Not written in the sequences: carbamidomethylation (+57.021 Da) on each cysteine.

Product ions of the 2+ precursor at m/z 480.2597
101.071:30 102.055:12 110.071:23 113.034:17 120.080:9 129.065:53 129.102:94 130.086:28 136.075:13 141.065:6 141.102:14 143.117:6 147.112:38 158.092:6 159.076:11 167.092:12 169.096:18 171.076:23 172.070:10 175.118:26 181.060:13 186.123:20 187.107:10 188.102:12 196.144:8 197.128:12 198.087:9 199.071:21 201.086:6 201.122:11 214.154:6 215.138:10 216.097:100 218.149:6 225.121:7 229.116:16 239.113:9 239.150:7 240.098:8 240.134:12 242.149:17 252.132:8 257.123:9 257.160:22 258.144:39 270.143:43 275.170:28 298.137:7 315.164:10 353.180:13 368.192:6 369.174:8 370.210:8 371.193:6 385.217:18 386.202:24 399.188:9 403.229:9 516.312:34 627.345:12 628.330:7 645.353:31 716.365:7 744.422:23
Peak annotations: 147.112 (y1 +K), 275.170 (y2 +Q), 403.229 (y3 +Q), 516.312 (y4 +L), 645.353 (y5 +E), 744.422 (y6 +V), 216.097 (b2 +TN), 315.164 (b3 +V), 129.102 (y1-H2O), 130.086 (y1-NH3), 257.160 (y2-H2O), 258.144 (y2-NH3), 385.217 (y3-H2O), 386.202 (y3-NH3), 627.345 (y5-H2O), 628.330 (y5-NH3), 198.087 (b2-H2O), 199.071 (b2-NH3), 298.137 (b3-NH3), 188.102 (a2), 353.180 (internal-ELQ-H2O), 370.210 (internal-LQQ), 371.193 (internal-ELQ), 101.071 (Q immonium), 102.055 (E immonium)
Best hit: TNVELQQK - almost certain
Modifications: none
Monoisotopic mass: 958.5084 Da
Precursor error: -3.7 ppm
Cleavages seen: 6 of 7
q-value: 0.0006
Observed mass: 958.505 Da
Residues the ladder does not order: T1-N2

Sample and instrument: The protease here was trypsin. Run on Q Exactive HF, fragmented with HCD.